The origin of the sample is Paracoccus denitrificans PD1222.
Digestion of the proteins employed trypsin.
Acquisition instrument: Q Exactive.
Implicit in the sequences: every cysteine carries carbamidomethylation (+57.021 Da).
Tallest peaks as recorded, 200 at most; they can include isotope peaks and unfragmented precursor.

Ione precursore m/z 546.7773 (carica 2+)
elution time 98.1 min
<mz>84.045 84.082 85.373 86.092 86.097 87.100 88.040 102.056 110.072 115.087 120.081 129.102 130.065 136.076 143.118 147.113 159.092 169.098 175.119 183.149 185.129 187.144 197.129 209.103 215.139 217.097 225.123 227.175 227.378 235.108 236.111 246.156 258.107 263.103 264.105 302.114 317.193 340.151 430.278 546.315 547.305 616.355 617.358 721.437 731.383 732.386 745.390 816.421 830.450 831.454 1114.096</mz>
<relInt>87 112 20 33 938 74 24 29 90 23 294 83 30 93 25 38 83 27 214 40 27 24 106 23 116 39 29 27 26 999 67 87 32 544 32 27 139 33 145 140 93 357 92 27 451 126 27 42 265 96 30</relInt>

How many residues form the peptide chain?
Peptide length = 9 residues.

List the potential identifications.
DFVDWLAAR, almost certain

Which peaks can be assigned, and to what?
175.12 y1 +R; 246.16 y2 +A; 317.19 y3 +A; 430.28 y4 +L; 616.36 y5 +W; 731.38 y6 +D; 830.45 y7 +V; 263.10 b2 +DF; 88.04 a1; 235.11 a2; 185.13 internal-LA; 302.11 internal-DW; 86.10 L/I immonium; 120.08 F immonium; 159.09 W immonium; 87.10 L/I immonium isotope; 236.11 a2 isotope; 264.11 b2 isotope; 617.36 y5 isotope; 732.39 y6 isotope; 831.45 y7 isotope